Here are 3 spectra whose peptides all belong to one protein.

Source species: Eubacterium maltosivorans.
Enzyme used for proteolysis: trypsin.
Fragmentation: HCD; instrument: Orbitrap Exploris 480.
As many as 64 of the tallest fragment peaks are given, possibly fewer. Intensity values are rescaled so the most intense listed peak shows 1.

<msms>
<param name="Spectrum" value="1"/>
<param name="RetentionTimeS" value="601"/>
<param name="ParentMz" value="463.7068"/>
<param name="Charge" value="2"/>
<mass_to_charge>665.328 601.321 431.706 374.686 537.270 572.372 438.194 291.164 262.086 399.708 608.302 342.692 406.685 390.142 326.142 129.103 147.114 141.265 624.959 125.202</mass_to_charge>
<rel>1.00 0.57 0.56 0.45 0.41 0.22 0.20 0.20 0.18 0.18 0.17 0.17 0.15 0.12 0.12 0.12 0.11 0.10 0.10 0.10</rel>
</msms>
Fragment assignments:
y1: 147.114
y3: 291.164
y4: 438.194
y5: 537.270
y6: 608.302
y7: 665.328
y8 2+: 406.685
b3: 262.086
b5: 390.142
y1-H2O: 129.103
y8-CH4SO 2+: 374.686
b5-CH4SO: 326.142
prec-CH4SO 2+: 431.706
Possible identities:
- GGM(ox)GAVM(ox)GSK: 0.99

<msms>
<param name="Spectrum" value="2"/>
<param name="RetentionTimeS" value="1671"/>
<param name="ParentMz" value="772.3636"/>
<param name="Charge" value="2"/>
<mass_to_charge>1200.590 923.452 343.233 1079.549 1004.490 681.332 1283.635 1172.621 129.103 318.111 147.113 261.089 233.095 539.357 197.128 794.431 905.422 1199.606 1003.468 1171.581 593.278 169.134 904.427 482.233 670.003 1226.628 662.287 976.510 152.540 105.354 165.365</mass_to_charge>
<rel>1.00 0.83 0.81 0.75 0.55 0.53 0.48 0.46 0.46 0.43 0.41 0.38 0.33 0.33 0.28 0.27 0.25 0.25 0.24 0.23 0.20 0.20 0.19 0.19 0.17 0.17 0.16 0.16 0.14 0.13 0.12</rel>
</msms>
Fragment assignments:
y4: 482.233
y6: 681.332
y8: 923.452
y10: 1079.549
y11: 1226.628
y12: 1283.635
b2: 261.089
b3: 318.111
y5-NH3: 593.278
a2: 233.095
Possible identities:
- MEGFGVELAQGSYR: 0.99

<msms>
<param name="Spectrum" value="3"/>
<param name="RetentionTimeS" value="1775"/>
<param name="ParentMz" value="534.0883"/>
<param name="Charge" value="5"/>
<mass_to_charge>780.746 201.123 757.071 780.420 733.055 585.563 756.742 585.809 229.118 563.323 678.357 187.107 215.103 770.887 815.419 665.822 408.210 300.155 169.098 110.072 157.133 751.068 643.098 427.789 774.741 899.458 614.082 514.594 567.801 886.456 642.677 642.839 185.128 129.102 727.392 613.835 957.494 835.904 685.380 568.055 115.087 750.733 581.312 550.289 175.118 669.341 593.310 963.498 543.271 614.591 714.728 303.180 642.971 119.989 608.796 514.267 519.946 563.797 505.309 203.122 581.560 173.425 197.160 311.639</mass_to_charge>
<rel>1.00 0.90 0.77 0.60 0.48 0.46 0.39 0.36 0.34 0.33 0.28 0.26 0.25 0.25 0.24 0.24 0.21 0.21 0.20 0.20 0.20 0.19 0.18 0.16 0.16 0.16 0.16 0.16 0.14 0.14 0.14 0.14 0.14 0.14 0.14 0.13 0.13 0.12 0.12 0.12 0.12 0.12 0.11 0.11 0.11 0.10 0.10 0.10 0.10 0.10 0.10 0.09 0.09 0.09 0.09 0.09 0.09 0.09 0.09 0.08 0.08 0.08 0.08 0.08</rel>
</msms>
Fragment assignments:
y1: 175.118
y3: 303.180
y5: 563.323
y6: 678.357
y7: 815.419
y7 2+: 408.210
y8: 886.456
y9: 957.494
y10 2+: 543.271
y11 2+: 608.796
y12 2+: 665.822
y14 2+: 770.887
y14 3+: 514.267
y16 2+: 899.458
y17 2+: 963.498
y17 3+: 642.677
y20 3+: 733.055
y21 3+: 756.742
y22 3+: 780.420
b2: 215.103
b21 3+: 751.068
a2: 187.107
internal-DLA: 300.155
immonium H: 110.072
y21 3+ M+1: 757.071
Possible identities:
- VDLAAGTIKKEPLNMQAAHDFIGAR: 0.99

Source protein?
Aldehyde ferredoxin oxidoreductase (CPZ25_002030, A0A4P9C438).

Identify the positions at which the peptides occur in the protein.
VDLAAGTIKKEPLNMQAAHDFIGAR (11-35), GGMGAVMGSK (186-195), MEGFGVELAQGSYR (393-406).

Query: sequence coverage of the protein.
They cover 49 of 598 residues (8%).